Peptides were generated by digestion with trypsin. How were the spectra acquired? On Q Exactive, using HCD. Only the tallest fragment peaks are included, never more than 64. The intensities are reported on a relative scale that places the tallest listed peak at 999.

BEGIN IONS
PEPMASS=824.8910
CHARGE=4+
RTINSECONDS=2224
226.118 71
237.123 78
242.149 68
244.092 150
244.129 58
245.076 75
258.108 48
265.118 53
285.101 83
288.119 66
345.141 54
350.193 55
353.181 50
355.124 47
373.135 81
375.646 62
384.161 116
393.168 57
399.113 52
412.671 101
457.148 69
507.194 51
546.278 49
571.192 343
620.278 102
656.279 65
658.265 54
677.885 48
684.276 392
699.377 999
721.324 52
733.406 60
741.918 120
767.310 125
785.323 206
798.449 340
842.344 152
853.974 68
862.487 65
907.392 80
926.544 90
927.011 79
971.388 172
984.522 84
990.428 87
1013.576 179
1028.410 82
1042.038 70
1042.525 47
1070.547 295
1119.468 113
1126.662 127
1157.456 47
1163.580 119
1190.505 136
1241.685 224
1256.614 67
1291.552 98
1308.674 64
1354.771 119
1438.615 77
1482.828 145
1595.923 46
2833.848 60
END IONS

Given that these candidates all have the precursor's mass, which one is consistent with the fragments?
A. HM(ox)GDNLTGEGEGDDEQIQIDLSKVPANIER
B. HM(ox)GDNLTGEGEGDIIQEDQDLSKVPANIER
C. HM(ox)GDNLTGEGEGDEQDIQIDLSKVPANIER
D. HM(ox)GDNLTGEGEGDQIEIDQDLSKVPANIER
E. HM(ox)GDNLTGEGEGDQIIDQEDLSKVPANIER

A, HM(ox)GDNLTGEGEGDDEQIQIDLSKVPANIER. Series b and y, matched ions: 29 for A, 22 for B, 27 for C, 22 for D and 22 for E.

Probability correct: 99%
Peak assignments:
| m/z | ion |
|---|---|
| 699.377 | y6 |
| 350.193 | y6(2+) |
| 798.449 | y7 |
| 926.544 | y8 |
| 1013.576 | y9 |
| 1126.662 | y10 |
| 1241.685 | y11 |
| 1354.771 | y12 |
| 677.885 | y12(2+) |
| 1482.828 | y13 |
| 741.918 | y13(2+) |
| 1595.923 | y14 |
| 862.487 | y15(2+) |
| 927.011 | y16(2+) |
| 984.522 | y17(2+) |
| 1042.038 | y18(2+) |
| 1070.547 | y19(2+) |
| 1163.580 | y21(2+) |
| 1256.614 | y23(2+) |
| 285.101 | b2 |
| 457.148 | b4 |
| 571.192 | b5 |
| 684.276 | b6 |
| 785.323 | b7 |
| 393.168 | b7(2+) |
| 842.344 | b8 |
| 971.388 | b9 |
| 1028.410 | b10 |
| 1157.456 | b11 |
| 733.406 | y13-NH3(2+) |
| 853.974 | y15-NH3(2+) |
| 507.194 | b5-CH4SO |
| 620.278 | b6-CH4SO |
| 721.324 | b7-CH4SO |
| 767.310 | b7-H2O |
| 384.161 | b7-H2O(2+) |
| 412.671 | b8-H2O(2+) |
| 907.392 | b9-CH4SO |
| 656.279 | a6 |
| 242.149 | internal QI |
| 244.092 | internal GEG |
| 245.076 | internal DE |
| 258.108 | internal EQ |
| 288.119 | internal TGE |
| 345.141 | internal TGEG |
| 355.124 | internal DEQ-H2O |
| 373.135 | internal DEQ |